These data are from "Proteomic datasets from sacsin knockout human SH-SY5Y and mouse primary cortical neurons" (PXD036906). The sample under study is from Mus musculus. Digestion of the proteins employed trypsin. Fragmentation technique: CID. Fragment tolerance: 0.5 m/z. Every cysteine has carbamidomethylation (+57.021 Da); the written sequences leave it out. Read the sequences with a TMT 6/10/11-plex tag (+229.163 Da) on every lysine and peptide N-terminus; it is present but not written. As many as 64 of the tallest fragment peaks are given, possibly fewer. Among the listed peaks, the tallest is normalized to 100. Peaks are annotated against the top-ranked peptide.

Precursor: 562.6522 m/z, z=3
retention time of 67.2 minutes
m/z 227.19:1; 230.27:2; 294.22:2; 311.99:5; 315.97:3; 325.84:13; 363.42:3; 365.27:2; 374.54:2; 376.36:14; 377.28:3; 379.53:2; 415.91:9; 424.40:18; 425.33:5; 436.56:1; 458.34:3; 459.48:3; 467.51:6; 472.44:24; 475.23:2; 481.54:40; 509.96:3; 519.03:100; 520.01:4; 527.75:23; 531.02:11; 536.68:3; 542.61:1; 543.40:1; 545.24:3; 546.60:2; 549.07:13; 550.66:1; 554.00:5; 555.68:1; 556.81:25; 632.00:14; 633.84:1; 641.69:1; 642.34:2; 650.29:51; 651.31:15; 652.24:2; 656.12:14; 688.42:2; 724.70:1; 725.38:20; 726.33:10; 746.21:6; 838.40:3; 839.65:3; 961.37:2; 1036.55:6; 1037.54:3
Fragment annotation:
| m/z | ion |
|---|---|
| 325.84 | b4(2+) |
| 363.42 | y3(2+) |
| 365.27 | b5-H2O(2+) |
| 376.36 | y1 |
| 377.28 | y1 13C |
| 415.91 | b6-H2O(2+) |
| 424.40 | b2 or b6(2+) |
| 472.44 | b7-H2O(2+) |
| 481.54 | b7(2+) |
| 509.96 | y6-H2O(2+) |
| 519.03 | y6(2+) |
| 545.24 | y2-NH3 |
| 556.81 | parent-H2O(3+) |
| 632.00 | y8(2+) |
| 650.29 | b4 |
| 651.31 | b4 13C |
| 656.12 | b9(2+) |
| 725.38 | y3 |
| 726.33 | y3 13C |
| 838.40 | y4 |
| 961.37 | b7 |
| 1036.55 | y6 |
| 1037.54 | y6 13C |
Match: GHPEPTIYWK
Est. probability: 99%
Explained intensity: 77%